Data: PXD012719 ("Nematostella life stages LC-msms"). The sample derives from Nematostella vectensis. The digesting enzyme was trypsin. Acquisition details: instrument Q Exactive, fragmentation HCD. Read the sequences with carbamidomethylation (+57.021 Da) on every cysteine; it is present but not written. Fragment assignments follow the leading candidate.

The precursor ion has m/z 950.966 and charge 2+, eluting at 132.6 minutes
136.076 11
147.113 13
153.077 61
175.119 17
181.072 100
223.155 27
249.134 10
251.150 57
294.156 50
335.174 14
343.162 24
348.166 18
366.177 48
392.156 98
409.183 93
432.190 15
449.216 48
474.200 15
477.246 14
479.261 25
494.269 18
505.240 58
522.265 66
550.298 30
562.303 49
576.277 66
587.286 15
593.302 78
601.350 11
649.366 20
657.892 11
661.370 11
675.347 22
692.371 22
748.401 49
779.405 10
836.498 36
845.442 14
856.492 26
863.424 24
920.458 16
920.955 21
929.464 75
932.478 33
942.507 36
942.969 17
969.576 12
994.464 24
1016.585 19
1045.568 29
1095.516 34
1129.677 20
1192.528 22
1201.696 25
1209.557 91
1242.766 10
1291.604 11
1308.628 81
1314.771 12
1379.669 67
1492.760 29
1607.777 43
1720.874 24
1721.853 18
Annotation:
mz,ion
181.072,b1
409.183,b3
1209.557,y11
1308.628,y12
593.302,b5
1379.669,y13
522.265,b4
153.077,a1
294.156,b2
748.401,y7
562.303,y5
449.216,y4
1607.777,y15
1095.516,y10
1492.760,y14
994.464,y9
1720.874,y16
863.424,y8
692.371,b6
1192.528,y11-NH3
494.269,a4
432.190,y4-NH3
335.174,y3
147.113,y1
1291.604,y12-NH3
661.370,y6
Plausible peptides: {"(+43.01)-HLDLAVNTMDSVLNGMK": 0.90}
Modifications: carbamylation on the N-terminus
Formula: C79H133N23O27S2
Calculated monoisotopic mass: 1899.9183 Da
Bonds covered: 15 of 16
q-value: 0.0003
Order not fixed by the main ion series: G15-M16